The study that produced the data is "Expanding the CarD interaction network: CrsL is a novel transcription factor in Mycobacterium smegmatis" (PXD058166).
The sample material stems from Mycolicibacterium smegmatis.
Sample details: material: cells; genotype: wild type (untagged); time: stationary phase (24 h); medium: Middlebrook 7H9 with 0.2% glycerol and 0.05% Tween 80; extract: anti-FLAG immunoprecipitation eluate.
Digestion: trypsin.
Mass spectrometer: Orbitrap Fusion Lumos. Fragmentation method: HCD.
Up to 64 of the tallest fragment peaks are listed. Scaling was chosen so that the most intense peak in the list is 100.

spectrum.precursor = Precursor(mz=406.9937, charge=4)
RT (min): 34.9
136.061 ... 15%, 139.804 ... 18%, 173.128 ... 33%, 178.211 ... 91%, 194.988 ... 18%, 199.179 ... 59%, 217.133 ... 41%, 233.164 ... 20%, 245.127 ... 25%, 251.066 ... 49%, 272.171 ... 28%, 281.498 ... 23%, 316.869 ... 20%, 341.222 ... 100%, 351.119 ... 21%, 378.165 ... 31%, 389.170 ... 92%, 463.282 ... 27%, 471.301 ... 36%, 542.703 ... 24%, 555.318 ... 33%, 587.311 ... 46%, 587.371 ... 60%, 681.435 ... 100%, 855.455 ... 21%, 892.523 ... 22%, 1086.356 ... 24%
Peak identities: 272.17: y2 +PR, 471.30: y4 +AK, 681.44: y6 +PL, 341.22: y6 2+, 463.28: y8 2+ +PF, 587.31: b5, 173.13: a2
Top hit: SIRETLPFPLAKPR (confidence 90%)
Mods: none | Molecular formula: C75H125N21O19 | Calculated monoisotopic mass: 1623.9461 Da | Mass error: -0.2 ppm | Backbone bonds with an ion: 5 of 13 | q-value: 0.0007 | Protein's organism: Mycolicibacterium smegmatis | Neutral mass: 1623.946 Da | Order not shown by the fragments: S1-T5, P7-F8, P9-L10, A11-K12, P13-R14